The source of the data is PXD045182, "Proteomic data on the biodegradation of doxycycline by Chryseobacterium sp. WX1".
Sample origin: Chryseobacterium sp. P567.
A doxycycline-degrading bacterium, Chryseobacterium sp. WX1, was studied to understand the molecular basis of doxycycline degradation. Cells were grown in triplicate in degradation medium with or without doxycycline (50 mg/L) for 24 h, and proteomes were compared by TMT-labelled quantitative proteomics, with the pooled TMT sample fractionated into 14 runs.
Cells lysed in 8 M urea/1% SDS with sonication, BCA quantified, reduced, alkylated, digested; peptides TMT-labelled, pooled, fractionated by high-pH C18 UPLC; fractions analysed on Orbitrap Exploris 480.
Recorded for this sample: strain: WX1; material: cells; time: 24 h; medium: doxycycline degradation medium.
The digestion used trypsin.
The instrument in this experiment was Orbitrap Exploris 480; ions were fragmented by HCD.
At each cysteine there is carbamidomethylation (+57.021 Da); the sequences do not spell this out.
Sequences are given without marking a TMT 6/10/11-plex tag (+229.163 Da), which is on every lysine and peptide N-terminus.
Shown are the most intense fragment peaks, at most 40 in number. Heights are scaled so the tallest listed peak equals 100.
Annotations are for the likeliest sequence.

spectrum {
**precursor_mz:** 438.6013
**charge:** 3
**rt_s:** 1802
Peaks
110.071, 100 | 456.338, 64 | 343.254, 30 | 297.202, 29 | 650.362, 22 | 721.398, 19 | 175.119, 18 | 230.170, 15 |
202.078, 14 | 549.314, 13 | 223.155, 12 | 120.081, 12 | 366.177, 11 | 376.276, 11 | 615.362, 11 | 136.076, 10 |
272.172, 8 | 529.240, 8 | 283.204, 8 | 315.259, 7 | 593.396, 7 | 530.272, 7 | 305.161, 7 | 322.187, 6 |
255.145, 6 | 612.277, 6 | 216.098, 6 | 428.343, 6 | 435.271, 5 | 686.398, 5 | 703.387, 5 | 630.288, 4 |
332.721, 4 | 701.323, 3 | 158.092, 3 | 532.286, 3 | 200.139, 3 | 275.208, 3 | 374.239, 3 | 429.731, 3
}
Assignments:
immonium H 110.071
immonium F 120.081
y1-NH3 158.092
y1 175.119
int TN 216.098
cleaved tag 230.170
b3 2+ 297.202
y2-NH3 305.161
a1 315.259
y2 322.187
b4 2+ 332.721
b1 343.254
b5-H2O 2+ 374.239
a2 428.343
y7 2+ 429.731
y3 435.271
b2 456.338
y4-NH3 532.286
y4 549.314
b3 593.396
y5 650.362
y6-H2O 703.387
y6 721.398
Possible peptides:
1. IIHATNIFR | confident, 99%
Calculated mass: 1312.7818 Da | Share of listed intensity explained: 75% | Measured neutral mass: 1312.782 Da